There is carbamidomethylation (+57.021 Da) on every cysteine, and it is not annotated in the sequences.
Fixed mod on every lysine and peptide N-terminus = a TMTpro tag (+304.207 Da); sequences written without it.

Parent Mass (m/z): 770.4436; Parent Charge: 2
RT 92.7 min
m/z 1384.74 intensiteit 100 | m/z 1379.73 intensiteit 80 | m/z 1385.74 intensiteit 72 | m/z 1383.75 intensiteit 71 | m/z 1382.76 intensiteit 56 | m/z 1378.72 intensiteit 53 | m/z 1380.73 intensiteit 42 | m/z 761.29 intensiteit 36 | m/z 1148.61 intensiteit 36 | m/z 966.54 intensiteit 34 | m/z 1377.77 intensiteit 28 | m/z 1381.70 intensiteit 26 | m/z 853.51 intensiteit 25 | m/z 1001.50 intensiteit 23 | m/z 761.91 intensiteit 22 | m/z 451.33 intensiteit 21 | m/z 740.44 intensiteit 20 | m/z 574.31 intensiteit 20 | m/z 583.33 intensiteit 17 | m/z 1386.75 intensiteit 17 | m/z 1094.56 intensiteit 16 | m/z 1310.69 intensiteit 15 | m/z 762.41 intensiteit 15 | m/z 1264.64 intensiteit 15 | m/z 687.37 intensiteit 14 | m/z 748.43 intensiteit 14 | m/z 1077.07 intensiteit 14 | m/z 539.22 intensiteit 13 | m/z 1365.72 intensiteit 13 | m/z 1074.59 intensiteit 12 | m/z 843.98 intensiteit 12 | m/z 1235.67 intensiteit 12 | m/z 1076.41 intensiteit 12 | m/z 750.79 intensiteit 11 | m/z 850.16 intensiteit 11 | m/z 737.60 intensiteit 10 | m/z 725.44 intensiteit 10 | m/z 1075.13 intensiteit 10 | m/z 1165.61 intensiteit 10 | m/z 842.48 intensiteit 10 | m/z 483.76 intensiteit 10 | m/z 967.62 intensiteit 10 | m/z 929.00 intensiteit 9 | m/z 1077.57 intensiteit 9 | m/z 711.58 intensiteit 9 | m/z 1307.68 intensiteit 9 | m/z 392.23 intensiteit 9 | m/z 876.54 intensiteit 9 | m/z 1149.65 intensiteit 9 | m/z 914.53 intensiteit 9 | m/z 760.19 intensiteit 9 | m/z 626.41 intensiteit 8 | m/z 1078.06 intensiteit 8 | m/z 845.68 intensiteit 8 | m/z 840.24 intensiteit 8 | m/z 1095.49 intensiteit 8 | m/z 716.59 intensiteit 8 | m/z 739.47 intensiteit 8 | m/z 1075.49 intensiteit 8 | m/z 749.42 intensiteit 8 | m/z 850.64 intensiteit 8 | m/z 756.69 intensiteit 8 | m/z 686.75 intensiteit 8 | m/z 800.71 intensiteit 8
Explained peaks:
574.31 → y5
687.37 → y6
914.53 → y8
1001.50 → y9
1148.61 → y10
392.23 → b1
539.22 → b2
626.41 → b3
740.44 → b4
853.51 → b5
966.54 → b6
1094.56 → b7
1165.61 → b8
1264.64 → b9
1365.72 → b10
761.29 → prec-H2O++
967.62 → b6 iso1
1095.49 → b7 iso1
1149.65 → y10 iso1
Call: SFSNLIQAVTR
Estimated probability: 0.99
Elemental formula: C62[13C]7H115N17[15N]2O20
Theoretical neutral mass: 1538.8741 Da
Precursor mass error: -1.0 ppm
Matched intensity: 26%
Cleavages seen: 10 of 10
Source protein: Aminopeptidase (ANPEP, F6VKN1)
Protein positions: 896-906
Species: Macaca mulatta
Stretches of unproven order: none

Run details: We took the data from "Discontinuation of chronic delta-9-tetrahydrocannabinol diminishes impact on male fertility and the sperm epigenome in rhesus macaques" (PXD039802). This one is from Macaca mulatta. Conditions of this sample: run type: fraction series; material: seminal fluid; mixed conditions: pre-THC, moderate THC, heavy THC and post-discontinuation samples plus pooled reference. Protein cleavage by trypsin. Measurements were performed with Orbitrap Fusion as the instrument. Fragment masses are of low resolution, good to about 0.5 m/z.